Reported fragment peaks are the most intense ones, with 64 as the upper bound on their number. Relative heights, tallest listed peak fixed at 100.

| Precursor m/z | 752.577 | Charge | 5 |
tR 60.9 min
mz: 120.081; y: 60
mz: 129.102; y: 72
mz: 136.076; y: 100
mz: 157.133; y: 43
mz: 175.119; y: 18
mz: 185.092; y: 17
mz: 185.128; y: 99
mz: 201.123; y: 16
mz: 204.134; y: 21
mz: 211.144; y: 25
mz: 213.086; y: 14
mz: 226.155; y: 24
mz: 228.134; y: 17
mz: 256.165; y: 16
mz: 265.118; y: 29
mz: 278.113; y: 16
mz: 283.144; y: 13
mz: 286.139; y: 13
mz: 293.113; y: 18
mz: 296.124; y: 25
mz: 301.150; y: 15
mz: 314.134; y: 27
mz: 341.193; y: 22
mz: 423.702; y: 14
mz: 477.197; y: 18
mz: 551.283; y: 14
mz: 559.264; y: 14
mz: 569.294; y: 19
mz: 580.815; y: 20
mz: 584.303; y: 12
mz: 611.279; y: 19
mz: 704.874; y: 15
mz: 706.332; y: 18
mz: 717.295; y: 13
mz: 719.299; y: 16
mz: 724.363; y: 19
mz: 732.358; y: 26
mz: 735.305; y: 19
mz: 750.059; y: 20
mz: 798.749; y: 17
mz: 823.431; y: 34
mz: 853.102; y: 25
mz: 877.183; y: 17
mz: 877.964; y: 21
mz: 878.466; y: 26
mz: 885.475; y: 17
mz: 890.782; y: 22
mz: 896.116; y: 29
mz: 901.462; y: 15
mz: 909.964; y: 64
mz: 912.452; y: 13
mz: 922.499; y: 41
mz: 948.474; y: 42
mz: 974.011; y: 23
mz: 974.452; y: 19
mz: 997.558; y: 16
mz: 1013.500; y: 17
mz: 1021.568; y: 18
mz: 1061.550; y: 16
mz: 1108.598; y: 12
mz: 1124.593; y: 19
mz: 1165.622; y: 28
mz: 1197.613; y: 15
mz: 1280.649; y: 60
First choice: LAAPSEYNQVEYFSNVKPDLFADVINKFM[+15.9949]AHGK, near certain, 99%
Mods: oxidation on M29 | Molecular formula: C172H256N42O51S | Explained intensity: 70% | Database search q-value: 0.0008 | Protein: Cytochrome bo(3) ubiquinol oxidase subunit 2 (cyoA, P0ABJ1) | Species: Escherichia coli
Fragment assignments:
120.081 → immonium F
129.102 → y1-H2O
136.076 → immonium Y
157.133 → a2
185.092 → int PS
185.128 → b2
204.134 → y2
213.086 → int PD
226.155 → int KP
228.134 → int QV
256.165 → b3
265.118 → int EY-CO
278.113 → int YN
286.139 → int ADV
293.113 → int EY
296.124 → int PSE-H2O
301.150 → int SNV
314.134 → int PSE
341.193 → y3
477.197 → int PSEY
551.283 → b6-H2O
559.264 → y5
569.294 → b6
580.815 → y10 2+
706.332 → y6
719.299 → int PSEYNQ
732.358 → b7
798.749 → y21 3+
853.102 → y22 3+
877.964 → y16-CH4SO 2+
878.466 → y16-CH4SO 2+ isotope
896.116 → y23 3+
909.964 → y16 2+
948.474 → y8
974.011 → y17 2+
974.452 → b9
997.558 → y9-CH4SO
1061.550 → y9
1165.622 → y21-CH4SO 2+
1197.613 → y21 2+

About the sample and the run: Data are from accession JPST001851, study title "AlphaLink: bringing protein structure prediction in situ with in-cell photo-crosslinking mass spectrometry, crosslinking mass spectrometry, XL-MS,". The biological material was derived from Escherichia coli. Experimental condition: run type: fraction series; strain: K12; material: cells; treatment: photo-leucine labelling and in-cell UV crosslinking; dose: 0.75 mM photo-leucine; time: 22 h growth; medium: M9 minimal medium with 0.2% glucose; extract: membrane fraction, crosslinked peptides enriched by SCX and SEC; fraction: SCX20_SEC6. Digestion of the proteins employed trypsin. The instrument in this experiment was Orbitrap Fusion Lumos.